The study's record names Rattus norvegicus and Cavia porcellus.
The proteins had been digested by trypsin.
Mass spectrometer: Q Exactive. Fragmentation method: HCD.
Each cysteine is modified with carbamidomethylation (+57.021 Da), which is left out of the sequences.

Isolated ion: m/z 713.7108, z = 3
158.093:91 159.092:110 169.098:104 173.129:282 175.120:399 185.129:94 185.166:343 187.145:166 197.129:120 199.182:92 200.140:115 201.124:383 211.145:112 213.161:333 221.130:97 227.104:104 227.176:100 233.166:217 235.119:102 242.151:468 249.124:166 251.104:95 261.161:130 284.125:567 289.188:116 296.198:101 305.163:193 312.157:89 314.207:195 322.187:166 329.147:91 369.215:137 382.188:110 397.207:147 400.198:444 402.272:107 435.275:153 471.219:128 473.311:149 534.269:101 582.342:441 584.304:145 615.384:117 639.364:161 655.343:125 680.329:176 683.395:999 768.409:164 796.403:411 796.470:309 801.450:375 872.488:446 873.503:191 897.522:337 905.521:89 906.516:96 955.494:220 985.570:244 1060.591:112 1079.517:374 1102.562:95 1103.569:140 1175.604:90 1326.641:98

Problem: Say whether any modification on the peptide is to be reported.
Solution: No reportable modification.

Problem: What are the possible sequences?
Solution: YVHPEGLPADYTITFLFR (prob. 0.99)

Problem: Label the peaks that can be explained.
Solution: 683.40 y5, 284.13 int. PEG, 400.20 b3, 582.34 y4, 796.40 b7, 175.12 y1, 1079.52 b10, 897.52 y7, 796.47 y6, 305.16 y2-17, 249.12 b4(2+), 322.19 y2, 768.41 a7, 435.28 y3, 397.21 int. PEGL, 1060.59 y8, 382.19 b3-18, 158.09 y1-17, 1175.60 y9

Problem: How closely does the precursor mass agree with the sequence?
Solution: That is an error of +12.6 ppm, since the calculated m/z is 713.7018.